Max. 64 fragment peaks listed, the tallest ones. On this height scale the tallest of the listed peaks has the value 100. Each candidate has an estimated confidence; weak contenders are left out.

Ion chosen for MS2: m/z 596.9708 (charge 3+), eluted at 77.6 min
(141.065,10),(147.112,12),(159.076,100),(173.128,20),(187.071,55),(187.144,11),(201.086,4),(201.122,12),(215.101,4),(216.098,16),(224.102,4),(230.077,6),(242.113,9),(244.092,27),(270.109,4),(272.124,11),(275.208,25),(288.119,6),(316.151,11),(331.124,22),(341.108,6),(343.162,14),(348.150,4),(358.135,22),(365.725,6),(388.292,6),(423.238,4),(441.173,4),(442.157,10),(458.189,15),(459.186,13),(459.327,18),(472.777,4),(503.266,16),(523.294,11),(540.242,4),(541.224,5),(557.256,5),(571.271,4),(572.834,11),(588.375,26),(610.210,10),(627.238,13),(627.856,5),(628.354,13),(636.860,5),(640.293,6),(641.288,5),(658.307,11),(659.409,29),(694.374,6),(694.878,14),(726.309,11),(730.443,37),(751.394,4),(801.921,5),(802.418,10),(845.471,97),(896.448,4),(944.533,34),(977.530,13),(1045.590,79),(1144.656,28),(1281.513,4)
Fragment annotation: y1+ = 147.112 | y2+ = 275.208 | y3+ = 388.292 | y4+ = 459.327 | y5+ = 588.375 | y6+ = 659.409 | y7+ = 730.443 | y7++ = 365.725 | y8+ = 845.471 | y8++ = 423.238 | y9+ = 944.533 | y9++ = 472.777 | y10+ = 1045.590 | y10++ = 523.294 | y11+ = 1144.656 | y11++ = 572.834 | y12++ = 636.860 | y13++ = 694.374 | y14++ = 751.394 | y15++ = 801.921 | b2+ = 187.071 | b3+ = 288.119 | y12-H2O++ = 627.856 | y12-NH3++ = 628.354 | b3-H2O+ = 270.109 | b6-H2O+ = 627.238 | b7-H2O+ = 726.309 | a2+ = 159.076 | int VT-CO = 173.128 | int AE = 201.086 | int VT = 201.122 | int VD = 215.101 | int TN = 216.098 | int ND = 230.077 | int DQ = 244.092 | int AAE = 272.124 | int TVD = 316.151 | int TND = 331.124 | int DQV = 343.162 | int NDQ = 358.135 | int TNDQ = 459.186
First choice: DATNDQVTVDAAEAIKK - 0.99
Mods: none; Elemental formula: C74H125N21O30; Precursor error: +0.3 ppm; Residues the ladder does not order: D1-A2

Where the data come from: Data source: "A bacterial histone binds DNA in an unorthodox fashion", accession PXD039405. Whole cell extracts or sucrose-gradient fractions digested with LysC/trypsin (iST PreOmics kit); nano-LC C18 with DMSO/formic acid gradients; data-dependent positive mode on Q Exactive (HCD) or LTQ Orbitrap Velos (CID); MaxQuant label-free quantification. Sample conditions: organism: Bdellovibrio bacteriovorus; material: cells; extract: whole cell extract; method: Q Exactive, HCD, 120 min gradient. Protease used: trypsin. Note that fragmentation was by HCD.